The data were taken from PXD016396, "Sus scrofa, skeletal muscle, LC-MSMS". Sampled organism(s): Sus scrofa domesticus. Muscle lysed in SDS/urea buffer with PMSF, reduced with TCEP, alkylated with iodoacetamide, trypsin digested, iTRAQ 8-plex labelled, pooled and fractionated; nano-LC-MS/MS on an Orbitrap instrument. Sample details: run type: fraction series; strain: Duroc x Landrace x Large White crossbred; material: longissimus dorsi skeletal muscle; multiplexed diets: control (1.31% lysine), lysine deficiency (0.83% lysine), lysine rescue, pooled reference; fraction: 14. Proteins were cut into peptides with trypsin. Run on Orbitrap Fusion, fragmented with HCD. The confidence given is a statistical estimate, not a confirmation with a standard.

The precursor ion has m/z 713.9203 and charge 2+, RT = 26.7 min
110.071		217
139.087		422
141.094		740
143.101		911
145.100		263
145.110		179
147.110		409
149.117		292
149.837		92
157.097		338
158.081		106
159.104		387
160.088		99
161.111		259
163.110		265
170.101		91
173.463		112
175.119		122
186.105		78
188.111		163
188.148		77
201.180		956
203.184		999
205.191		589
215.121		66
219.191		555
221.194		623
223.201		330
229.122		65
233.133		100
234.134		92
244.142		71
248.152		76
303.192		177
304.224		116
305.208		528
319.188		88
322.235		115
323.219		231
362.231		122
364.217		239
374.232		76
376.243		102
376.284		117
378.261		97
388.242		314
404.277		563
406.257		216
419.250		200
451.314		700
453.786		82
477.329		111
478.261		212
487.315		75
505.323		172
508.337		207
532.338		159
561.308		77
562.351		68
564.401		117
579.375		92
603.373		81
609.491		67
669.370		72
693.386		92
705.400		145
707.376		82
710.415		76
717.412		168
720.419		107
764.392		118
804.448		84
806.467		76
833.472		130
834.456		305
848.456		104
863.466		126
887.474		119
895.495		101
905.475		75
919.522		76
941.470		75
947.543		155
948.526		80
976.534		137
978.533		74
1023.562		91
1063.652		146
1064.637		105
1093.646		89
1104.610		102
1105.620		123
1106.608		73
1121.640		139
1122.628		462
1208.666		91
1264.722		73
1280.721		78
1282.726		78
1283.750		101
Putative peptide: [iTRAQ8plex]-VQANMGAK[iTRAQ8plex] (prob. 99%)
Chemical formula: C47[13C]14H107N17[15N]2O17S; Precursor mass error: +2.6 ppm; Matched intensity: 15%; Measured neutral mass: 1425.826 Da; Order not shown by the fragments: none
Matched peaks: [(376.28, "a1+"), (404.28, "b1+"), (451.31, "y1+"), (505.32, "y2-NH3+"), (532.34, "b2+"), (562.35, "y3-NH3+"), (579.38, "y3+"), (603.37, "b3+"), (693.39, "y4-NH3+"), (705.40, "prec-NH3++"), (710.42, "y4+"), (717.41, "b4+"), (848.46, "b5+"), (887.47, "b6-H2O+"), (895.50, "y6+"), (905.48, "b6+"), (1023.56, "y7+")]